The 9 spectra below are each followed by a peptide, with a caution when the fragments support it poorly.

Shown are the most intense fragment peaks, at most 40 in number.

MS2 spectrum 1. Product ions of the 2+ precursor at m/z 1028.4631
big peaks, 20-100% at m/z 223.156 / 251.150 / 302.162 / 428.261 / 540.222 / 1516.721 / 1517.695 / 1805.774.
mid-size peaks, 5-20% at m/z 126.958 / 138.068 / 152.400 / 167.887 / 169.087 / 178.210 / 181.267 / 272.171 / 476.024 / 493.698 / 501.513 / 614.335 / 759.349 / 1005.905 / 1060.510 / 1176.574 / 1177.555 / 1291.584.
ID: HLC(cam)EPGADNAETFADGVPR
Assignment confidence: probable
Matched peaks: a2 at 223.16 | b2 at 251.15 | y2 at 272.17 | y4 at 428.26 | b4 at 540.22 | y11 at 1176.57 | y12 at 1291.58 | y17 at 1805.77

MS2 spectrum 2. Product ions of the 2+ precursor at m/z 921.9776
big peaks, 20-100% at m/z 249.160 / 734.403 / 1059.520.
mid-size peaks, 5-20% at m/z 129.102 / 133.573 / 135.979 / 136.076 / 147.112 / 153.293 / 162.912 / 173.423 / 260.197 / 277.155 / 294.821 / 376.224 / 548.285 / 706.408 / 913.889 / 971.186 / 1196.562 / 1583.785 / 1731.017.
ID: IYVASIHPELTEDDIK
Assignment confidence: probable
Matched peaks: y1-H2O at 129.10 | immonium Y at 136.08 | y1 at 147.11 | a2 at 249.16 | y2 at 260.20 | b2 at 277.16 | b3 at 376.22 | y9 at 1059.52 | y10 at 1196.56 | b14 at 1583.79

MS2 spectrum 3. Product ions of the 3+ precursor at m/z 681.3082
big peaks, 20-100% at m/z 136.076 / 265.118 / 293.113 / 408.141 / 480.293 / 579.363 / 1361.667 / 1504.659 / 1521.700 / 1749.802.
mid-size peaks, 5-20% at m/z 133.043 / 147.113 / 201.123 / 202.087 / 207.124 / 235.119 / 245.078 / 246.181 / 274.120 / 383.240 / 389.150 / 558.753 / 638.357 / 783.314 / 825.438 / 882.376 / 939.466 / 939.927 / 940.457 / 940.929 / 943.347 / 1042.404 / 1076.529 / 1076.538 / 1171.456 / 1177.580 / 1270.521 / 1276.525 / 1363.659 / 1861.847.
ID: YEDIC(cam)PSTHNMDVPHVK
Assignment confidence: secure
Matched peaks: immonium C(cam) at 133.04 | immonium Y at 136.08 | y1 at 147.11 | int PH-CO at 207.12 | int PH at 235.12 | int ED at 245.08 | y2 at 246.18 | a2 at 265.12 | int IC(cam) at 274.12 | b2 at 293.11 | y3 at 383.24 | int DIC(cam) at 389.15 | b3 at 408.14 | y4 at 480.29 | y5 at 579.36 | y7 at 825.44 | y8 at 939.47 | y16 2+ at 939.93 | y9 at 1076.53 | y10 at 1177.58 | y12 at 1361.67 | y13-NH3 at 1504.66 | y13 at 1521.70 | y15 at 1749.80

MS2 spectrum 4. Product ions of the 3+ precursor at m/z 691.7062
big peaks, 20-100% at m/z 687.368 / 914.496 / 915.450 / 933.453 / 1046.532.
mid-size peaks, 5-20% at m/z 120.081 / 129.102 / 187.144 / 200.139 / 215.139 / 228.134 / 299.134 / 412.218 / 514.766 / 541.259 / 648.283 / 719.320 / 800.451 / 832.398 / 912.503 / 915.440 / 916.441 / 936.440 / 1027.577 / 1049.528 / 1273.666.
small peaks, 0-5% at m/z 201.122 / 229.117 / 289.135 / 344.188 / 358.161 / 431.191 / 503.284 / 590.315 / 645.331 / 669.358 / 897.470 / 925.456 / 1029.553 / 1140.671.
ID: KC(cam)PFDAITIINIPSNLEK
Assignment confidence: secure
Matched peaks: immonium F at 120.08 | y1-H2O at 129.10 | int IT-CO at 187.14 | int IN-CO at 200.14 | int IT at 215.14 | int IN at 228.13 | b2 at 289.14 | int PSN at 299.13 | y6 2+ at 344.19 | int NIPS at 412.22 | int PFDA at 431.19 | y4 at 503.28 | b9-H2O 2+ at 514.77 | int PSNLE at 541.26 | y5 at 590.32 | b5 at 648.28 | y6-H2O at 669.36 | y6 at 687.37 | b6 at 719.32 | y7 at 800.45 | b7 at 832.40 | y8-NH3 at 897.47 | y8 at 914.50 | b8-H2O at 915.44 | b8-H2O 13C at 916.44 | b8 at 933.45 | y9 at 1027.58 | b9 at 1046.53 | y10 at 1140.67 | b11 at 1273.67

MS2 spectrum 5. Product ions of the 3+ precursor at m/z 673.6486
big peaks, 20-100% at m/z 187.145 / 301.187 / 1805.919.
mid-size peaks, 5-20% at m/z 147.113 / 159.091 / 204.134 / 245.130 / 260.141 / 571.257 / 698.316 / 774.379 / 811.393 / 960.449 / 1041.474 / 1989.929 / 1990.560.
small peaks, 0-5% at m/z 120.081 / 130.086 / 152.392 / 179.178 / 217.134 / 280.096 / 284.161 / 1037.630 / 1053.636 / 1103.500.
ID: NPDGSLNLM(ox)TWEC(cam)AIPGK
Assignment confidence: probable
Matched peaks: y1-NH3 at 130.09 | y1 at 147.11 | immonium W at 159.09 | y2 at 204.13 | y3-NH3 at 284.16 | y3 at 301.19 | b7 at 698.32 | y7 at 774.38 | b8 at 811.39 | y8 at 960.45 | b10-H2O at 1041.47

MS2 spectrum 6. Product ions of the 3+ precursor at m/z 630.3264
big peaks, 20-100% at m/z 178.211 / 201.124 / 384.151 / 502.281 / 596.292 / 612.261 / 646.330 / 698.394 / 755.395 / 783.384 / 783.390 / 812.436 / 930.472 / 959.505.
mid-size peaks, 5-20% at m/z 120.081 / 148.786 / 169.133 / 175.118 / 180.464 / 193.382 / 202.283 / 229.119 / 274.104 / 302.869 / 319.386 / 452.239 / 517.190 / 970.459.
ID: DRFGGLHFFNPVPVMR
Assignment confidence: probable
Matched peaks: immonium F at 120.08 | y1 at 175.12 | y4 at 502.28 | b10 2+ at 596.29 | b6 at 646.33 | y6 at 698.39 | a7 at 755.40 | b7 at 783.39 | y7 at 812.44 | b8 at 930.47 | y8 at 959.51

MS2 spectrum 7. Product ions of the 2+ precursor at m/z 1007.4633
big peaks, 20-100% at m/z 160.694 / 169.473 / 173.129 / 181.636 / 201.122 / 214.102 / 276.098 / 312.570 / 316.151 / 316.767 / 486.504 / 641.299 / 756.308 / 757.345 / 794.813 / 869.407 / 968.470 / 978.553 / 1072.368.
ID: SLDAQQM(ox)QQVLDAM(ox)FEK
Assignment confidence: probable
Matched peaks: a2 at 173.13 | b2 at 201.12 | int QM(ox) at 276.10 | b3 at 316.15 | y5 at 641.30 | y6 at 756.31 | y7 at 869.41 | y8 at 968.47

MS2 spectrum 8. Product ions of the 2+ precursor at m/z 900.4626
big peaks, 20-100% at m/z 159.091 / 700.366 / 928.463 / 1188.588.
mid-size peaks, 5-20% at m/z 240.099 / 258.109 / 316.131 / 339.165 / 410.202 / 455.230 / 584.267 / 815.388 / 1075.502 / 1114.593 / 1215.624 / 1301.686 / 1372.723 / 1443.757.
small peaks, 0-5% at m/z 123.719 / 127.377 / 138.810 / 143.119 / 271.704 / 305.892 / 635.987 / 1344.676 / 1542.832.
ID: GLVWETSVLDPEEGIR
Assignment confidence: probable
Matched peaks: a2 at 143.12 | immonium W at 159.09 | int WE at 316.13 | y6 at 700.37 | y7 at 815.39 | y8 at 928.46 | y10 at 1114.59 | y11 at 1215.62 | y12 at 1344.68

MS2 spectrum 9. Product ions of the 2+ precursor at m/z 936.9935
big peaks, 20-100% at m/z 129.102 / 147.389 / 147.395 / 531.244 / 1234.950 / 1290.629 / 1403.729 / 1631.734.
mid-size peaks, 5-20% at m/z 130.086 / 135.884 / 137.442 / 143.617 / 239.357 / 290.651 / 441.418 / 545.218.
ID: KLLDLEELDLSDNDIK
Assignment confidence: uncertain
Matched peaks: y1-H2O at 129.10 | y1-NH3 at 130.09 | y11 at 1290.63

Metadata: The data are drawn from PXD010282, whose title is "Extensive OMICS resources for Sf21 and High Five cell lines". The study covers Spodoptera frugiperda and Trichoplusia ni. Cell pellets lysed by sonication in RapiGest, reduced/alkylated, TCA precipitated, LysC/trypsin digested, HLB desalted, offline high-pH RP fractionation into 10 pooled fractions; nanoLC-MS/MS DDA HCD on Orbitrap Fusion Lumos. Proteolysis: trypsin. Charge deconvolution was applied to those fragments whose charge was readable.